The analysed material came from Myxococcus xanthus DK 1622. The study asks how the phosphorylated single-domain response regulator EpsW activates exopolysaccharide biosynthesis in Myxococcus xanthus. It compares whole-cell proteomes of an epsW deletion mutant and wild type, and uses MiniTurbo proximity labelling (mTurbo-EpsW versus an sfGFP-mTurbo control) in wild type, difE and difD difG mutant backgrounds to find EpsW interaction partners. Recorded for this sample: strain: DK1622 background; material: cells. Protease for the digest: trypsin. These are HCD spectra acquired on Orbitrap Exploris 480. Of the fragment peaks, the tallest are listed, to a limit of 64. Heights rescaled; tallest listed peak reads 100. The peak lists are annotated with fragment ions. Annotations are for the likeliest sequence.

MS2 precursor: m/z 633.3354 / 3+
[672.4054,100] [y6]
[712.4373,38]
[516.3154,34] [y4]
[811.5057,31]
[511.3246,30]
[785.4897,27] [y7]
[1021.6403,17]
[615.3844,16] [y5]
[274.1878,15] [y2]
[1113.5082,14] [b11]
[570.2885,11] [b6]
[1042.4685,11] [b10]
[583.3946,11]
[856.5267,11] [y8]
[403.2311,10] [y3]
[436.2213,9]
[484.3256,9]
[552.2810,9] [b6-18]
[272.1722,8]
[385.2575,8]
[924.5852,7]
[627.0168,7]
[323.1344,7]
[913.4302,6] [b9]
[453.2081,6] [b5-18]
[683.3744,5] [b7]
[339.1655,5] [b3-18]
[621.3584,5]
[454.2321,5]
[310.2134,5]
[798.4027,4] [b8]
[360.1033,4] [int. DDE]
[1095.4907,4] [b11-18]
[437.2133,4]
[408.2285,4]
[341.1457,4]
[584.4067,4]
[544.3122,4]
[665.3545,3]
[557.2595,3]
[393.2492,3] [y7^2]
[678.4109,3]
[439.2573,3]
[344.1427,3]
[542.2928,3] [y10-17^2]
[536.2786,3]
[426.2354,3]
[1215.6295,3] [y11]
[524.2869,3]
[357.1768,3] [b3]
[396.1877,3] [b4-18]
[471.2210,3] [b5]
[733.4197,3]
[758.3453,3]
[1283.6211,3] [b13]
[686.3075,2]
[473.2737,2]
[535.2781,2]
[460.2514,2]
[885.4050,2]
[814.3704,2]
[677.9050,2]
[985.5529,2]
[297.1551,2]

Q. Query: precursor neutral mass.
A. 1896.984 Da = 3 × (m/z − 1.00728).

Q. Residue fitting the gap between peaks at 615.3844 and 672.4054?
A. The gap equals 57.0210 and corresponds to glycine (G), which has a residue mass of 57.0215.

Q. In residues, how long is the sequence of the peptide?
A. A total of 18 residues.

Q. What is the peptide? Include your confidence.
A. EVQGGVLDDEALGVIEVR (99%)
Likely also present: ENPLVEVVLPR, charge 2, m/z 632.87; its peaks: 272.1722 y2 | 341.1457 b3 | 385.2575 y3 | 454.2321 b4 | 484.3256 y4 | 583.3946 y5 | 712.4373 y6 | 811.5057 y7 | 924.5852 y8 | 1021.6403 y9